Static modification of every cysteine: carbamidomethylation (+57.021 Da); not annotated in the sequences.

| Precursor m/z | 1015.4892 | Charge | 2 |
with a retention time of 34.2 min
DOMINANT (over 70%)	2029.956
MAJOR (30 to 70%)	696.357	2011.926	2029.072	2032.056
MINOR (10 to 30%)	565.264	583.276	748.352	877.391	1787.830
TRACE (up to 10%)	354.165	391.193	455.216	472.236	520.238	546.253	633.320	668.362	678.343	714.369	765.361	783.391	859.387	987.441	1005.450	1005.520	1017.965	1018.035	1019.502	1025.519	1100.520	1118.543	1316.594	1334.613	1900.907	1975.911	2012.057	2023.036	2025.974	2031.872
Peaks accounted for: 391.19: y3; 520.24: y4; 633.32: y5; 748.35: y6; 877.39: y7; 1005.45: y8; 1118.54: y9; 1334.61: y11; 1787.83: y15; 1900.91: y16; 455.22: b4; 583.28: b5; 696.36: b6; 783.39: b7; 1025.52: b9; 859.39: y7-H2O; 987.44: y8-H2O; 1100.52: y9-H2O; 1316.59: y11-H2O; 354.17: b3-H2O; 565.26: b5-H2O; 678.34: b6-H2O; 668.36: a6; 2029.96: parent
Hits: {"ELET(-h2o)QISELQEDLESER": 0.35, "ELE(-h2o)TQISELQEDLESER": 0.30, "E(-h2o)LETQISELQEDLESER": 0.20}
Source protein: Myosin-9 (Myh9, Q8VDD5) | Location: 1108-1124

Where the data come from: The sample was sourced from Mus musculus. Proteolysis: trypsin. Instrument: Q Exactive HF (fragmentation by CID).